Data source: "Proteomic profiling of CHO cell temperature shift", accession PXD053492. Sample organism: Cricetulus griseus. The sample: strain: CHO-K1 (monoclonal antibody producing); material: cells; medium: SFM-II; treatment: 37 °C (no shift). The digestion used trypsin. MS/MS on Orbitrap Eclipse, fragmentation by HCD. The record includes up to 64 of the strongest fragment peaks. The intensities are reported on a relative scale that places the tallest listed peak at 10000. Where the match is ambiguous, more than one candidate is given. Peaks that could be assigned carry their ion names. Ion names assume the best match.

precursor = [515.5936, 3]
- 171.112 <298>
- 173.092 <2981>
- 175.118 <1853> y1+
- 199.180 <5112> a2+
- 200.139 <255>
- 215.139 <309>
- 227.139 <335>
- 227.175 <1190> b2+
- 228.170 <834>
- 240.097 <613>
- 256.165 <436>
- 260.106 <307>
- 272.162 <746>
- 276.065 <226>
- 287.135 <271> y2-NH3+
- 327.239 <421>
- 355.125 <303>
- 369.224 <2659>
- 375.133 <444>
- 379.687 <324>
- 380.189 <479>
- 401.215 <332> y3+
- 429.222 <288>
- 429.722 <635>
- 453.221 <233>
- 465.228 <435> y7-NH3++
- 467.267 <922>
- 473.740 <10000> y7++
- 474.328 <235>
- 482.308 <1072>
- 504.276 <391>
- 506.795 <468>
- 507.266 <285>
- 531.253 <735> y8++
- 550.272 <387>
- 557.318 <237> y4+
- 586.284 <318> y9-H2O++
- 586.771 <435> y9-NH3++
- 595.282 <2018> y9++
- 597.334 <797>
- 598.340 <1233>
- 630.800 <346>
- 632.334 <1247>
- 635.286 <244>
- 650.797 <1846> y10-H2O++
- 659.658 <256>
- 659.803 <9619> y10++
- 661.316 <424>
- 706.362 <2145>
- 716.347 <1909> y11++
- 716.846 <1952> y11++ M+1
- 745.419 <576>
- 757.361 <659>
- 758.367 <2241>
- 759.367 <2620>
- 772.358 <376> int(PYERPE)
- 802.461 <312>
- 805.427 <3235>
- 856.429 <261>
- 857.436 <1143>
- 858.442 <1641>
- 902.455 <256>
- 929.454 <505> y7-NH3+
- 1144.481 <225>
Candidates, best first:
- LIEQDPYERPER, probability 99%
Mods: none | Chemical formula: C67H105N19O23 | Precursor mass error: -2.7 ppm | Explained intensity: 52% | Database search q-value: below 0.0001 | Residues the ladder does not order: P6-E8, P10-E11
Probable second peptide in the scan: TAVC[+57.0215]DIPPR (2+, m/z 514.76): b2+ 173.092, b3+ 272.162, y3+ 369.224, y4+ 482.308, y5+ 597.334, y6+ 757.361, y7+ 856.429